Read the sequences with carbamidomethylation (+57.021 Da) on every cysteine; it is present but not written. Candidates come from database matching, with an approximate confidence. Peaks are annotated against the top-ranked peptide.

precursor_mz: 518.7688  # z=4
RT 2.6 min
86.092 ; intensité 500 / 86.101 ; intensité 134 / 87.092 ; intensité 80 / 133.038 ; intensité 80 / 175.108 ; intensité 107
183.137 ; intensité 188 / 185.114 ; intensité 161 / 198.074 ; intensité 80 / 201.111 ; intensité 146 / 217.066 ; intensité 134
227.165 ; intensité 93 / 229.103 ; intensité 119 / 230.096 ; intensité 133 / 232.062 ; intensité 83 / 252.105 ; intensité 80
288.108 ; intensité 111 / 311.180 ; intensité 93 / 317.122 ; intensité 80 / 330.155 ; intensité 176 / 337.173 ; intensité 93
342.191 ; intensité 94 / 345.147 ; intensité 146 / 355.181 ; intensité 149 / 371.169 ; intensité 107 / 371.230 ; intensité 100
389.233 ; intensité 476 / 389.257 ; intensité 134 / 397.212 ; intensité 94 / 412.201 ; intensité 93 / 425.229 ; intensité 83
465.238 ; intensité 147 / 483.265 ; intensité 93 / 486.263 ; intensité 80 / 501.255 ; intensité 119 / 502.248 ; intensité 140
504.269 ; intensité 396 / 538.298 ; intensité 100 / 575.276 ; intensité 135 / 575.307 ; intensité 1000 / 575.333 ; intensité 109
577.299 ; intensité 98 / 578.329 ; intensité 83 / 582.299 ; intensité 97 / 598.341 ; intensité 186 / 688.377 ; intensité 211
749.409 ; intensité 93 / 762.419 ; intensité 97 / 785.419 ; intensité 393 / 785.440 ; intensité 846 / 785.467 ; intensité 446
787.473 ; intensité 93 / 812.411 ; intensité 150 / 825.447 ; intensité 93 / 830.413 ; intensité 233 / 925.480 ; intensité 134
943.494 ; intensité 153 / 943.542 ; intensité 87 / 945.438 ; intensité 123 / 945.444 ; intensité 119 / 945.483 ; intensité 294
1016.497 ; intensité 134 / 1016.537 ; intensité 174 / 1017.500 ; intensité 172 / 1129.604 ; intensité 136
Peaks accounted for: 504.269 = y_4+ | 575.307 = y_5+ | 688.377 = y_6+ | 785.440 = y_7+ | 945.483 = y_8+ | 1016.497 = y_9+ | 1129.604 = y_10+ | 501.255 = b_5+ | 830.413 = b_8+ | 943.494 = b_9+ | 371.230 = y_3-H2O+ | 486.263 = y_4-H2O+ | 812.411 = b_8-H2O+ | 925.480 = b_9-H2O+ | 371.169 = internal-CPI | 86.092 = immonium L/I
Matches:
#1 LATQSITDLLACPIADTIR (prob. 0.90)
Chemical formula: C89H154N24O30S
Calculated mass: 2071.0983 Da
Intensity explained: 41%
Backbone bonds with an ion: 9 of 18
From protein: Type IV secretion system protein CagE (cagE, Q48252)
Protein's organism: Helicobacter pylori
Observed mass: 2071.046 Da
Stretches of unproven order: L1-S5, I6-D8, D16-R19

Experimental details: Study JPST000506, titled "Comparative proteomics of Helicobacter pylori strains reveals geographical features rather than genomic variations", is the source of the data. The enzyme used for digestion was trypsin.